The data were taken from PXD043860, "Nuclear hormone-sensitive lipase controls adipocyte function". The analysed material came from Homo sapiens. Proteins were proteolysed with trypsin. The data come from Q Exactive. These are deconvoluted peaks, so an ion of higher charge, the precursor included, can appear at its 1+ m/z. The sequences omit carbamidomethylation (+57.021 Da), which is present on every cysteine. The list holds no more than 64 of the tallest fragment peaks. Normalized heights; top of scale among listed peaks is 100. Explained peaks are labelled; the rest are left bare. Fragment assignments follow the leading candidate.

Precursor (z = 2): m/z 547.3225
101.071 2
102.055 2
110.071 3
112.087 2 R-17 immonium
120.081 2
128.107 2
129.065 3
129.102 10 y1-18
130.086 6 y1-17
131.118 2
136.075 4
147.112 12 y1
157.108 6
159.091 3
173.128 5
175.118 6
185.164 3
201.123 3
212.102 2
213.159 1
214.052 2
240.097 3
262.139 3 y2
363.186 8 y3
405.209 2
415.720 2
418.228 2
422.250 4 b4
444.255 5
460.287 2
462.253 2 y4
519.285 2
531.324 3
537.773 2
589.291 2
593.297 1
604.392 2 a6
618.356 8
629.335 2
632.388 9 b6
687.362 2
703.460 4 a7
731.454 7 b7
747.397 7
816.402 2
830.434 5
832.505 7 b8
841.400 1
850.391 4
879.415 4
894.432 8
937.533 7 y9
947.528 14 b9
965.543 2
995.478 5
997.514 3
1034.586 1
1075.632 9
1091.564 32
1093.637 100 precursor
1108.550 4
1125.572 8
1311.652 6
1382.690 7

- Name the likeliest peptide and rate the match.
  RPPAPLVTDK
Est. probability: 99%
Other candidates: n/a

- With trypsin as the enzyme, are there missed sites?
  No, none.

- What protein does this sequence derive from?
  All-trans-retinol 13,14-reductase (RETSAT, Q6NUM9), residues 39 to 48.

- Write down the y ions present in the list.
  y1, y2, y3, y4 and y9.

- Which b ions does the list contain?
  b4, b6, b7, b8 and b9.